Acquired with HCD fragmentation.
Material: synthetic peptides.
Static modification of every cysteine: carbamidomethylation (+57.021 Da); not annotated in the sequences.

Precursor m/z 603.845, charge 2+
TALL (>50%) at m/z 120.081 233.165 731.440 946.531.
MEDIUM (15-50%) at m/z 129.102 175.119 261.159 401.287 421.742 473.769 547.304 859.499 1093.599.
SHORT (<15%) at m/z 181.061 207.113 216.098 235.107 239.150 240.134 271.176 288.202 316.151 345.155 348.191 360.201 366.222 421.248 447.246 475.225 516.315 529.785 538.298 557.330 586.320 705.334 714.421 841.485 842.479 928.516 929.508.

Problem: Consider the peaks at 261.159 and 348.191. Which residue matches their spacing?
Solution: They sit 87.032 apart, and that matches serine (S) (residue mass 87.032).

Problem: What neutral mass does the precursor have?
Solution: M = (m/z − 1.00728) × 2 = 1205.675 Da.

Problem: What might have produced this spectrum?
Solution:
#1 IFSQKSDLIR (firm)

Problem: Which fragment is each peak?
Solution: 946.531 = y8, 731.440 = y6, 233.165 = a2, 120.081 = F immonium, 401.287 = y3, 175.119 = y1, 261.159 = b2, 547.304 = y9(2+), 473.769 = y8(2+), 859.499 = y7, 1093.599 = y9, 421.742 = y7-NH3(2+), 216.098 = int. SQ, 516.315 = y4, 421.248 = y7-H2O(2+), 842.479 = y7-NH3, 929.508 = y8-NH3, 538.298 = y9-H2O(2+), 207.113 = int. FS-CO, 288.202 = y2, 316.151 = int. SDL, 235.107 = int. FS, 366.222 = y6(2+), 928.516 = y8-H2O, 714.421 = y6-NH3, 271.176 = y2-NH3, 348.191 = b3, 841.485 = y7-H2O, 586.320 = y5-NH3

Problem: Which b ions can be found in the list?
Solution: b2 and b3.